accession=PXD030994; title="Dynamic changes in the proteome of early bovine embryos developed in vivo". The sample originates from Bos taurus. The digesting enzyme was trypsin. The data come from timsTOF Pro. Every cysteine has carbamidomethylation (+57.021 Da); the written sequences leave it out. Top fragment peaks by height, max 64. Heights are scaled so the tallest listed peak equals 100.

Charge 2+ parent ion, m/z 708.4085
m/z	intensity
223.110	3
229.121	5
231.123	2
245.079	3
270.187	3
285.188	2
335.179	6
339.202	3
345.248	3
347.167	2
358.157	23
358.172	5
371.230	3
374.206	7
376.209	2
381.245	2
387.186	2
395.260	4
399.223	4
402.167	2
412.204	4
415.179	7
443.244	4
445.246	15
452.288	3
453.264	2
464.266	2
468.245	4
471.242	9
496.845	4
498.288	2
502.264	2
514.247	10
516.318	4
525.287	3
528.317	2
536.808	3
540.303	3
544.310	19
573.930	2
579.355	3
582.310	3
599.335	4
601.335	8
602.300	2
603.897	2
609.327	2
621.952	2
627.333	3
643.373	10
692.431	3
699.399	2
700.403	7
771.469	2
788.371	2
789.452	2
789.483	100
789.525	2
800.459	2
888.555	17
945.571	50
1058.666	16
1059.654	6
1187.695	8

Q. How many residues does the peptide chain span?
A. The peptide has 13 residues.

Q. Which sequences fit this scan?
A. LDELGVPLYAVVK
Confidence in the match: secure
Runners-up: none

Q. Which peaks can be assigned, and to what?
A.
y3	345.248
b3	358.157
internal PLY	374.206
internal ELGV	399.223
internal DELG	415.179
internal PLYA	445.246
b4	471.242
internal PLYAV	544.310
y5	579.355
a6	599.335
b6-H2O	609.327
b6	627.333
y6	692.431
prec-H2O²⁺	699.399
y7	789.483
y8	888.555
y9	945.571
y10	1058.666
y11	1187.695